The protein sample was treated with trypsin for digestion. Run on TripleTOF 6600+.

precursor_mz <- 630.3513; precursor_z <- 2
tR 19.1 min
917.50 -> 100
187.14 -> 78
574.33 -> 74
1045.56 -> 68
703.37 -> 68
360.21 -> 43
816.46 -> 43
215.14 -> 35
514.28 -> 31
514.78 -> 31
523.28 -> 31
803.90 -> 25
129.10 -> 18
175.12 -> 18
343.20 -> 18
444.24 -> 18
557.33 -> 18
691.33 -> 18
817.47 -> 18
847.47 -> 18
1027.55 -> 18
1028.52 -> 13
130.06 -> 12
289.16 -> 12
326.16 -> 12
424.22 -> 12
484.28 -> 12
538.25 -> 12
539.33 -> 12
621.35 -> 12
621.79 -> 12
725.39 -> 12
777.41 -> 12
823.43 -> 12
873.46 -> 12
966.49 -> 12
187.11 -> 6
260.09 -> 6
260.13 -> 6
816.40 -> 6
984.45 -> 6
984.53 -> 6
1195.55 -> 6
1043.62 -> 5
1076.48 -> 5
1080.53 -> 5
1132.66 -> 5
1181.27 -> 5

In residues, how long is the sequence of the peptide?
11 residues long.

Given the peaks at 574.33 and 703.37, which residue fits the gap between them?
The spacing of 129.04 matches glutamate (E), whose residue mass is 129.04.

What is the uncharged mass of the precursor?
Mass (neutral) 1258.688 Da, computed as (m/z − 1.00728) × 2.

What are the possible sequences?
TIQTLETIANR, 0.99

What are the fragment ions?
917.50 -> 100 y8
187.14 -> 78 a2
574.33 -> 74 y5
1045.56 -> 68 y9
703.37 -> 68 y6
360.21 -> 43 y3
816.46 -> 43 y7
215.14 -> 35 b2
514.28 -> 31 y9-18^2+
514.78 -> 31 y9-17^2+
523.28 -> 31 y9^2+
803.90 -> 25 none
129.10 -> 18 none
175.12 -> 18 none
343.20 -> 18 b3
444.24 -> 18 b4
557.33 -> 18 b5
691.33 -> 18 none
817.47 -> 18 none
847.47 -> 18 none
1027.55 -> 18 y9-18
1028.52 -> 13 y9-17
130.06 -> 12 none
289.16 -> 12 y2
326.16 -> 12 none
424.22 -> 12 none
484.28 -> 12 none
538.25 -> 12 none
539.33 -> 12 b5-18
621.35 -> 12 p-18^2+
621.79 -> 12 none
725.39 -> 12 none
777.41 -> 12 none
823.43 -> 12 none
873.46 -> 12 none
966.49 -> 12 none
187.11 -> 6 none
260.09 -> 6 none
260.13 -> 6 none
816.40 -> 6 none
984.45 -> 6 none
984.53 -> 6 none
1195.55 -> 6 none
1043.62 -> 5 none
1076.48 -> 5 none
1080.53 -> 5 none
1132.66 -> 5 none
1181.27 -> 5 none